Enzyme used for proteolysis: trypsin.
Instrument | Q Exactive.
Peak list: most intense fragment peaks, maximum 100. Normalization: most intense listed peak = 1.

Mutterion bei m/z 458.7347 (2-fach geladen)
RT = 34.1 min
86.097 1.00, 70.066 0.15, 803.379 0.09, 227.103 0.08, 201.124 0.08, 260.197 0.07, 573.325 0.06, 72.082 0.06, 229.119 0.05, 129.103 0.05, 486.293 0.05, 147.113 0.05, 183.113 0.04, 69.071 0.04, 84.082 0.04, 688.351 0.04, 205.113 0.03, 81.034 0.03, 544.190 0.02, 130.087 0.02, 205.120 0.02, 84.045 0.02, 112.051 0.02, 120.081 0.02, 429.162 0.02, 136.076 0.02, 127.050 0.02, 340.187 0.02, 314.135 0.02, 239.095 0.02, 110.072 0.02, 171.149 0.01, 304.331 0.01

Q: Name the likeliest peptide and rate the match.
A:
#1 IDDSPEIK	high, 99%

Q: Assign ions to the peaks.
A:
imm. L/I	86.097
imm. P	70.066
y7	803.379
int(PE)	227.103
a2	201.124
y2	260.197
y5	573.325
b2	229.119
y1-H2O	129.103
y4	486.293
y1	147.113
imm. K-NH3	84.082
y6	688.351
y1-NH3	130.087
imm. E-H2O	84.045
int(DSPE)	429.162
int(PEI)	340.187
int(SPE)	314.135